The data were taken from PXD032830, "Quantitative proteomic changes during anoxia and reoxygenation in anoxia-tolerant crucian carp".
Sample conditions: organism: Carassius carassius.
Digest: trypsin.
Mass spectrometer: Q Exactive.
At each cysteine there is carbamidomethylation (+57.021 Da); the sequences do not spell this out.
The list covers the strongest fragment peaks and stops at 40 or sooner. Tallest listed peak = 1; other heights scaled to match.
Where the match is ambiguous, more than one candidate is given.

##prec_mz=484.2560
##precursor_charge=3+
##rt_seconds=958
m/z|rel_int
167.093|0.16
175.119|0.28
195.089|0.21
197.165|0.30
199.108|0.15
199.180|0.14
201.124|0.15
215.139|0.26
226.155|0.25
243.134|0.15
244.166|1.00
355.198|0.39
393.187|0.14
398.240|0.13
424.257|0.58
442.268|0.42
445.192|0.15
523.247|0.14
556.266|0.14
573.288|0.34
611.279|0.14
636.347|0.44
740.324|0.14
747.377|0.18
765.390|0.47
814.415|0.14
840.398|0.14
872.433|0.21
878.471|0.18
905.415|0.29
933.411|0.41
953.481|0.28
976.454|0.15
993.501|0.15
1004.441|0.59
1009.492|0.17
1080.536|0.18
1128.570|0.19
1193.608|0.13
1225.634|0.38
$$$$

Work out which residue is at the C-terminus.
K = lysine.

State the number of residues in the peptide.
Residue count: 13.

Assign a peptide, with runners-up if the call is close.
KIESDLEGHPTPK 99%

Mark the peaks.
  167.093 int. GH-CO
  195.089 int. GH
  199.108 int. PT
  215.139 int. IE-CO
  226.155 y2-H2O
  243.134 int. IE
  244.166 y2
  393.187 int. GHPT
  424.257 y4-H2O
  442.268 y4
  445.192 int. IESD
  556.266 b5-NH3
  573.288 b5
  636.347 y6
  747.377 y7-H2O
  765.390 y7
  872.433 b8
  878.471 y8
  993.501 y9
  1009.492 b9
  1080.536 y10

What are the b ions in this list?
b5, b8 and b9.

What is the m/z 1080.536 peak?
The identity of the m/z 1080.536 peak is y10: the last 10 residues (SDLEGHPTPK), charge 1+.

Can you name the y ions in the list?
y2, y4, y6, y7, y8, y9 and y10.

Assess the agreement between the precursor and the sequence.
A theoretical m/z of 484.2561 puts the error at -0.1 ppm.